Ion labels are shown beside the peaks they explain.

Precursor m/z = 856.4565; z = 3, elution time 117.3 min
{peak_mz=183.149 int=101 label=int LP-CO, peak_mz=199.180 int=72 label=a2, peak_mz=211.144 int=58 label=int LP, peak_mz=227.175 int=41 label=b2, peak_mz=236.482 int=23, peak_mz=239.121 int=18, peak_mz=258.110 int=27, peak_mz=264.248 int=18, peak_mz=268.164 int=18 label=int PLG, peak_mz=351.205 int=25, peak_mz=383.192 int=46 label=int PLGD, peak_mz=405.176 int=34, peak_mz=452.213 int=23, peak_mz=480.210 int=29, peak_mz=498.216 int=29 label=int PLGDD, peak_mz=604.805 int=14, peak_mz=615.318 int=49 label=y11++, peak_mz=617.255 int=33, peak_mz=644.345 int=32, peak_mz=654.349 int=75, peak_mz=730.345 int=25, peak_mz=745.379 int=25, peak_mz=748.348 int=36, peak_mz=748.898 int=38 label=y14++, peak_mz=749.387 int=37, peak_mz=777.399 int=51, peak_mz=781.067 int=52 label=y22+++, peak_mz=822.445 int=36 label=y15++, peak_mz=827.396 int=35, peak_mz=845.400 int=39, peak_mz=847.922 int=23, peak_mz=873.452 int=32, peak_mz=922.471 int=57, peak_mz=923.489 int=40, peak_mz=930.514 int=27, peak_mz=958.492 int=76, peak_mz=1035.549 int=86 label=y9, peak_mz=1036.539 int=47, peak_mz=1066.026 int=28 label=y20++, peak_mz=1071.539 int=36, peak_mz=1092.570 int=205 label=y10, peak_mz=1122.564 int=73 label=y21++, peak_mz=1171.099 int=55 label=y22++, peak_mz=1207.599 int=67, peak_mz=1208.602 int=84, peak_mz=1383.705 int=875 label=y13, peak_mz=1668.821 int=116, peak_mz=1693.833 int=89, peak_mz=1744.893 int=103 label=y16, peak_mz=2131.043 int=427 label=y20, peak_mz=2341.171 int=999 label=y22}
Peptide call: LLPLGDDVTFIPGHGPLSTLGYER - probable, 90%
Theoretical neutral mass: 2566.3431 Da | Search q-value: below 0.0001 | Order not fixed by the main ion series: G5-V8, P12-G13, P16-R24

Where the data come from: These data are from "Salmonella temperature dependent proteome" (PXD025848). The origin of the sample is Salmonella enterica subsp. enterica serovar Typhimurium str. 14028S. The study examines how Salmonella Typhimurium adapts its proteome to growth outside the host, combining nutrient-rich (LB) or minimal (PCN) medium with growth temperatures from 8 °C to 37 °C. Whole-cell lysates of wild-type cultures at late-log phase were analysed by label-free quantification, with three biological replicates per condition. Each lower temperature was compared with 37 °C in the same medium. Sample details: strain: 14028s (NCTC 12023); genotype: wild type; material: whole cell lysate; treatment: growth temperature 20 °C; medium: LB medium. Protease: trypsin. Source instrument: Q Exactive.